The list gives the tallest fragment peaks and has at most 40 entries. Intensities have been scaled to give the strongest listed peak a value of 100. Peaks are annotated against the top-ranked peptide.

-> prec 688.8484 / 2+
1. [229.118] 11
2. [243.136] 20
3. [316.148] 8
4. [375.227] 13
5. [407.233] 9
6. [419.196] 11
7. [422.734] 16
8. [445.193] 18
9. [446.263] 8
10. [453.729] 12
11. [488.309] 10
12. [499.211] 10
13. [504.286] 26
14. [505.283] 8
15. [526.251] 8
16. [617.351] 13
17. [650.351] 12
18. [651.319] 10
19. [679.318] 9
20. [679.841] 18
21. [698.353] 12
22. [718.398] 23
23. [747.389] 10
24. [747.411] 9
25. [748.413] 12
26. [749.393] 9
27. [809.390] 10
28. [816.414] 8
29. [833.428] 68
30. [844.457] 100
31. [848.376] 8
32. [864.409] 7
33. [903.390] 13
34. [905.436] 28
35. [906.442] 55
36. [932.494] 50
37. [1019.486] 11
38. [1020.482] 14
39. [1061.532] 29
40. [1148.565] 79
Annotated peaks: b2 229.12; internal EL 243.14; b3 316.15; y3 375.23; b4 445.19; y4 488.31; b5-18 526.25; y5 617.35; p-18^2 679.84; y6 718.40; y7 833.43; y8 932.49; y9 1061.53; y10 1148.57
Match: VESEVDTELEVK
Probability: 99%
Modifications: none | Molecular formula: C58H97N13O25 | Calculated mass: 1375.6719 Da | Explained intensity: 46% | Bond coverage: 8 of 11 | From protein: Plexin-C1 (PLXNC1, O60486) | Residues: 851-862 | Taxon: Homo sapiens | Measured neutral mass: 1375.682 Da | Stretches of unproven order: V1-E2, E10-K12

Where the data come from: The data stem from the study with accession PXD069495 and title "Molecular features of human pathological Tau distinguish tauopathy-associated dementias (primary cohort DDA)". organism=Homo sapiens. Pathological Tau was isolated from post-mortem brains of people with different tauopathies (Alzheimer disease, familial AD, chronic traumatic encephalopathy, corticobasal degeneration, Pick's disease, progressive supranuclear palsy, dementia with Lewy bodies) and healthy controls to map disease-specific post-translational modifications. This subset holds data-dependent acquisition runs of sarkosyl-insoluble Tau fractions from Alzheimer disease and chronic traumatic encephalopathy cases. Sample details: material: cerebral cortex; clinical group: Alzheimer disease; extract: sarkosyl-insoluble fraction. The protease used was trypsin. The mass spectrometer was timsTOF Pro.